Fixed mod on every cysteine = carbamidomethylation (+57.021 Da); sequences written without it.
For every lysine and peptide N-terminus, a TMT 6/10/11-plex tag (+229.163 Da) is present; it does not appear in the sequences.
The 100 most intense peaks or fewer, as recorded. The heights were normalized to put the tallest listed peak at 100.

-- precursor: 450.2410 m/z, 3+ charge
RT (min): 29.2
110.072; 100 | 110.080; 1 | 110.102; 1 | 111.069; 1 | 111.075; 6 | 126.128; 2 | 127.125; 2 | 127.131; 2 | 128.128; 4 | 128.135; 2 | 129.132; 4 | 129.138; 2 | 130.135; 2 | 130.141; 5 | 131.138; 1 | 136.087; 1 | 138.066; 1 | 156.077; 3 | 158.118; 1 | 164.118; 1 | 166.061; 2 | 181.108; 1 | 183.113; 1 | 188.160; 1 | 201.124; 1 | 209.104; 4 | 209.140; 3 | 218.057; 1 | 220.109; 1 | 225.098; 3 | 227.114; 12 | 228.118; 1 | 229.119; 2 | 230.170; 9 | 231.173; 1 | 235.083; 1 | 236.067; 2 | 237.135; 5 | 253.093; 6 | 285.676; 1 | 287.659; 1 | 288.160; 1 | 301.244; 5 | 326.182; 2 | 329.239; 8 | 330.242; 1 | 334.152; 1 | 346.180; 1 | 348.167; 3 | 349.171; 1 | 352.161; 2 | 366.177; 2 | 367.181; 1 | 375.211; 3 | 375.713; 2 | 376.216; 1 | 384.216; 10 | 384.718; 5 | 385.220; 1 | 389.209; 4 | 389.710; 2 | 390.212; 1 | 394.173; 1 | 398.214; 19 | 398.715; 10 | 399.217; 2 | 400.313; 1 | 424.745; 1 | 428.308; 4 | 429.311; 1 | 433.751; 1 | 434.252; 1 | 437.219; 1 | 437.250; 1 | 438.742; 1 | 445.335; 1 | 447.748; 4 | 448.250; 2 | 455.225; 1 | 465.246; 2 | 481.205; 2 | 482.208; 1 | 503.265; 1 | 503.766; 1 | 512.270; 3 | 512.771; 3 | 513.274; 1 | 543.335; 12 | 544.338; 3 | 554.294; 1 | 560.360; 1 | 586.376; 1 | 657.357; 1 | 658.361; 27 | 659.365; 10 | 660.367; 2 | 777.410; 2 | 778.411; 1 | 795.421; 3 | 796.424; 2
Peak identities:
* 227.114 = y2 +HA
* 326.182 = y3 +V
* 455.225 = y4 +E
* 554.294 = y5 +V
* 346.180 = y6^2+ +H
* 329.239 = b1 +V
* 428.308 = b2 +V
* 543.335 = b3 +D
* 658.361 = b4 +D
* 795.421 = b5 +H
* 398.214 = b5^2+
* 447.748 = b6^2+ +V
* 512.270 = b7^2+ +E
* 209.104 = y2-H2O
* 437.219 = y4-H2O
* 777.410 = b5-H2O
* 389.209 = b5-H2O^2+
* 438.742 = b6-H2O^2+
* 503.265 = b7-H2O^2+
* 301.244 = a1
* 400.313 = a2
* 201.124 = int(VE-CO)
* 209.140 = int(HV-CO)
* 225.098 = int(DH-CO)
* 229.119 = int(VE)
* 237.135 = int(HV)
* 253.093 = int(DH)
* 348.167 = int(HVE-H2O)
* 352.161 = int(DHV)
* 366.177 = int(HVE)
* 465.246 = int(HVEV)
* 481.205 = int(DHVE)
* 110.072 = H immonium
* 230.170 = whole tag
* 126.128 = reporter
* 127.125 = reporter
* 127.131 = reporter
* 128.128 = reporter
* 128.135 = reporter
* 129.132 = reporter
* 129.138 = reporter
* 130.135 = reporter
* 130.141 = reporter
* 131.138 = reporter
* 228.118 = y2 iso1
* 231.173 = whole tag iso1
* 330.242 = b1 iso1
* 349.171 = int(HVE-H2O) iso1
* 367.181 = int(HVE) iso1
* 389.710 = b5-H2O^2+ iso1
* 390.212 = b5-H2O^2+ iso2
* 398.715 = b5^2+ iso1
* 399.217 = b5^2+ iso2
* 429.311 = b2 iso1
* 448.250 = b6^2+ iso1
* 482.208 = int(DHVE) iso1
* 503.766 = b7-H2O^2+ iso1
* 512.771 = b7^2+ iso1
* 513.274 = b7^2+ iso2
* 544.338 = b3 iso1
* 659.365 = b4 iso1
* 660.367 = b4 iso2
* 778.411 = b5-H2O iso1
* 796.424 = b5 iso1
Candidates, best first:
1. VVDDHVEVHA (0.99)
Elemental formula: C56[13C]4H94N15[15N]O19
Intensity explained: 85%
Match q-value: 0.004
Organism: Mus musculus
Observed mass: 1347.701 Da

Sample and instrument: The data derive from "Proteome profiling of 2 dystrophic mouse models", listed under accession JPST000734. Taxon: Mus musculus. Recorded for this sample: strain: C57BL/6 background; material: tibialis anterior muscle; health: mixed: healthy and Duchenne muscular dystrophy models; multiplexed genotypes: wild type, mdx, mdx52 (3 mice each); fraction: IEF fraction 40. The digest was prepared with trypsin. Fragment spectra were generated by HCD and measured on Q Exactive.